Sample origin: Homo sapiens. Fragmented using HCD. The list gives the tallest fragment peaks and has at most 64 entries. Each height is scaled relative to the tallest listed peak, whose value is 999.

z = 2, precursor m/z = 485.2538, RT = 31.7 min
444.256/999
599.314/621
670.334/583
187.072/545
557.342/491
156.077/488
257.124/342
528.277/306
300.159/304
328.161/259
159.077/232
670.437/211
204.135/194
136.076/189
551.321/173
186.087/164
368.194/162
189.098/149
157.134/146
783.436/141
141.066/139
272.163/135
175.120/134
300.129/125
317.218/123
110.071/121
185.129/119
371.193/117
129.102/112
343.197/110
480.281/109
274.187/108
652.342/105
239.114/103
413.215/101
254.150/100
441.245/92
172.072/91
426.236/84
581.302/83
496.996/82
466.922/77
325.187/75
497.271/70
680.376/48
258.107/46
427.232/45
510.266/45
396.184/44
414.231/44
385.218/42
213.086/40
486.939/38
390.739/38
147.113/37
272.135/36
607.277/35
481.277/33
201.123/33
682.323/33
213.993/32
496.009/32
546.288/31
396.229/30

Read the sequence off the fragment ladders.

The precursor is at m/z 485.2538, its charge is 2+, and its neutral mass is 968.493 Da.

y ladder from the C-terminus, baseline water + proton = 19.018:
y1 156.077: +137.059 = H
y2 257.124: +101.047 = T
y3 328.161: +71.037 = A
y4 441.245: +113.084 = L/I
y5 528.277: +87.032 = S
y6 599.314: +71.037 = A
y8 783.436: +184.122 = a gap that could be A + L/I
What remains between the final y ion and the whole peptide (MH+)? 186.06 = a gap that could be W, or A + D, or E + G

Take a proton (1.007) as the start and read the b series from the N-terminus:
b? 187.072: +186.065 = a gap that could be W, or A + D, or E + G
b? 300.159: +113.087 = L/I
b? 371.193: +71.034 = A

What the steps support is [186.065]LAASLATH; they leave the rest open. L is written for L/I.

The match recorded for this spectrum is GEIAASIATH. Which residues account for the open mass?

186.065 = GE (calculated 186.064)
Its calculated mass is 968.493 Da, and the precursor gives 968.493.

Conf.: confident
Ions assigned: immonium H = 110.071 | y1 = 156.077 | int IA-CO = 157.134 | a2 = 159.077 | int IA = 185.129 | b2 = 187.072 | int SI = 201.123 | y2-H2O = 239.114 | y2 = 257.124 | a3 = 272.163 | b3 = 300.159 | y3 = 328.161 | a4 = 343.197 | b4 = 371.193 | y4 = 441.245 | y5-H2O = 510.266 | y5 = 528.277 | y6-H2O = 581.302 | y6 = 599.314 | y7-H2O = 652.342 | y8 = 783.436